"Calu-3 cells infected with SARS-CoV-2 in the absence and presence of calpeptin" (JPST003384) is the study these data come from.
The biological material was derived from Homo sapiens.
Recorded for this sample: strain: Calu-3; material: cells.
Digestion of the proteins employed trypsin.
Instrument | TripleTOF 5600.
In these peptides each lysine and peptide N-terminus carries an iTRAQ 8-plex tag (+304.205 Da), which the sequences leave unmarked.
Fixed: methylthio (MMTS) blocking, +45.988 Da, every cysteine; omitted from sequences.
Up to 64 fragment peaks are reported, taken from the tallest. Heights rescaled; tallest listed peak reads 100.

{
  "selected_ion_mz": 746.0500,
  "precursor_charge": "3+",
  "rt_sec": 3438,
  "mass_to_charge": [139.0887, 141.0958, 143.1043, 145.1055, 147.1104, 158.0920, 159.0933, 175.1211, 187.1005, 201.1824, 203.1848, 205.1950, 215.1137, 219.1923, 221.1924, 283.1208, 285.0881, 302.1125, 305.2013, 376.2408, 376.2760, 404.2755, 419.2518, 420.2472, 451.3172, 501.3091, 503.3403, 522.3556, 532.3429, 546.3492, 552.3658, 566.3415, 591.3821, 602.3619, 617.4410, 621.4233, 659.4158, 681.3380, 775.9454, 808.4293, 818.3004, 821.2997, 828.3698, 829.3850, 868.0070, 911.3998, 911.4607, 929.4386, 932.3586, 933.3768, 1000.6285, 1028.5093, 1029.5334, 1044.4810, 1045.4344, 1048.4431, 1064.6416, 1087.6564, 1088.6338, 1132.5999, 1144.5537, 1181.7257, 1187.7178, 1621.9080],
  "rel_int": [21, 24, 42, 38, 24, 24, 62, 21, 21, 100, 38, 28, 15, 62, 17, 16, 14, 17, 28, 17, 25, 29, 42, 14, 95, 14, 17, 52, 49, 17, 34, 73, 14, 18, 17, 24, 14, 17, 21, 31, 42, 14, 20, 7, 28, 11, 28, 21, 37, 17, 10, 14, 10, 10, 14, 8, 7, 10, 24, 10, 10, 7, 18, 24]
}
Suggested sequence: NICFTVWDVGGQDK, 99%
Calculated mass: 2235.1278 Da | Error: +0.2 ppm | Bonds covered: 8 of 13 | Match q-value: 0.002 | Protein: ADP-ribosylation factor 5 (ARF5, P84085) | Position in protein: 60-73 | Residues whose order the peaks leave open: F4-T5, W7-V9, G10-Q12
What each peak is: imm. W 159.09, b1+ 419.25, y1+ 451.32, b2+ 532.34, y2+ 566.34, b3+ 681.34, y5+ 808.43, b5+ 929.44, b6+ 1028.51